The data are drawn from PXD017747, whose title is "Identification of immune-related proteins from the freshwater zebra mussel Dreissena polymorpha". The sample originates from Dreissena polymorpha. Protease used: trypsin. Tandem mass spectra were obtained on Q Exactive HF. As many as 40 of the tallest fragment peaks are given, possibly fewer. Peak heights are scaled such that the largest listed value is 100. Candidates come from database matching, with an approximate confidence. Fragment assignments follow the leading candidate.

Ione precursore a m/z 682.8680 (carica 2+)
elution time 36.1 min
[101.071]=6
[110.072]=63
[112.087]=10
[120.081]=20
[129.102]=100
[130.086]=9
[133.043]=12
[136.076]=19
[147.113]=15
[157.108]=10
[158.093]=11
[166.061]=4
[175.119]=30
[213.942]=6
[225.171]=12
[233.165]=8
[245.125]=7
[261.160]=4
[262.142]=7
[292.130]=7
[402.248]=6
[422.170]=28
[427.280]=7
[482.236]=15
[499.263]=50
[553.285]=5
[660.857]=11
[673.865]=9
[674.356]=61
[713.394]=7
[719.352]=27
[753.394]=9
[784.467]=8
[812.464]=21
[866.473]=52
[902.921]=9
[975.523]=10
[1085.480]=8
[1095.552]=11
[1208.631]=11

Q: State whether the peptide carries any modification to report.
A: No, nothing to report.

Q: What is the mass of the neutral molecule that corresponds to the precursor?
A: 1363.721 Da = 2 × (m/z − 1.00728).

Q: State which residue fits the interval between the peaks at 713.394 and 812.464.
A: The interval measures 99.070 and matches valine (V), residue mass 99.068.

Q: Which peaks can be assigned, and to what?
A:
| m/z | ion |
|---|---|
| 101.071 | Q immonium |
| 112.087 | R-NH3 immonium |
| 136.076 | Y immonium |
| 157.108 | y1-H2O |
| 158.093 | y1-NH3 |
| 175.119 | y1 |
| 245.125 | y2-NH3 |
| 292.130 | YQ internal |
| 482.236 | b4-NH3 |
| 499.263 | b4 |
| 673.865 | prec-H2O²⁺ |
| 674.356 | prec-NH3²⁺ |
| 713.394 | b6 |
| 753.394 | y6 |
| 784.467 | a7 |
| 812.464 | b7 |
| 866.473 | y7 |
| 975.523 | b8 |
| 1095.552 | y9 |
| 1208.631 | y10 |

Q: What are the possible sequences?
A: RINDITVYQSR
Match probability: 99%

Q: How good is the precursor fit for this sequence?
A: Referenced to the computed m/z of 682.8677, the error is +0.5 ppm.

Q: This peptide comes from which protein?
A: C-type lectin domain-containing protein (DPMN_100969, A0A9D4R7X0), residues 206 to 216.

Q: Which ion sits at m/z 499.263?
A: m/z 499.263 corresponds to b4, i.e. the first 4 residues (RIND), charge 1+.

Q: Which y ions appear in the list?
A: y1, y6, y7, y9 and y10.